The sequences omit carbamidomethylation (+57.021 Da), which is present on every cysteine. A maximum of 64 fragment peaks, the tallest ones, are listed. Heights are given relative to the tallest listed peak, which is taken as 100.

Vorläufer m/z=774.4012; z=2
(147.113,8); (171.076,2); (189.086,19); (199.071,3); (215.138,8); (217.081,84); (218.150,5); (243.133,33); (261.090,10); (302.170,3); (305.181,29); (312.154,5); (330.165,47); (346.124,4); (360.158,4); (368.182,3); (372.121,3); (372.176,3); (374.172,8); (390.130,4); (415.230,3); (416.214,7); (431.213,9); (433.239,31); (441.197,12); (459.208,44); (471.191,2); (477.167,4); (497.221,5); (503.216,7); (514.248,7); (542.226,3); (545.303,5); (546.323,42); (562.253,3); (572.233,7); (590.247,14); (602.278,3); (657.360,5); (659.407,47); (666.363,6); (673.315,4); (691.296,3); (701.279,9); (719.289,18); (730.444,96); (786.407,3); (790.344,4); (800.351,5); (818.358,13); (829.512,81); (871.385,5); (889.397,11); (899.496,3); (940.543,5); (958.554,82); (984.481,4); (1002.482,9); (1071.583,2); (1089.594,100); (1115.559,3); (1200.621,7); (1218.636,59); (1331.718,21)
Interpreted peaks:
y1+: 147.113
y2+: 218.150
y3+: 305.181
y4+: 433.239
y5+: 546.323
y6+: 659.407
y7+: 730.444
y8+: 829.512
y9+: 958.554
y10+: 1089.594
y10++: 545.303
y11+: 1218.636
y12+: 1331.718
y12++: 666.363
b2+: 217.081
b3+: 330.165
b4+: 459.208
b5+: 590.247
b6+: 719.289
b7+: 818.358
b8+: 889.397
b9+: 1002.482
b10+: 1115.559
y4-H2O+: 415.230
y4-NH3+: 416.214
y9-H2O+: 940.543
y10-H2O+: 1071.583
y11-H2O+: 1200.621
y12-H2O++: 657.360
b2-H2O+: 199.071
b3-H2O+: 312.154
b4-H2O+: 441.197
b5-H2O+: 572.233
b6-H2O+: 701.279
b7-H2O+: 800.351
b8-H2O+: 871.385
a2+: 189.086
a3+: 302.170
a4+: 431.213
a5+: 562.253
a6+: 691.296
int(EL-CO): 215.138
int(EL): 243.133
int(EM): 261.090
int(MEV): 360.158
int(EME-H2O): 372.121
int(ELE): 372.176
int(LEM): 374.172
int(EME): 390.130
int(ELEM): 503.216
Matches:
- SELEMEVALLQSAK: near certain
Modifications: none; Monoisotopic mass: 1546.7913 Da; Error: -2.2 ppm; Explained intensity: 95%; Cleavages seen: 12 of 13

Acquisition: Sample conditions: run type: standard. Peptides were fragmented with HCD. No biological sample was used; the peptides were synthesised.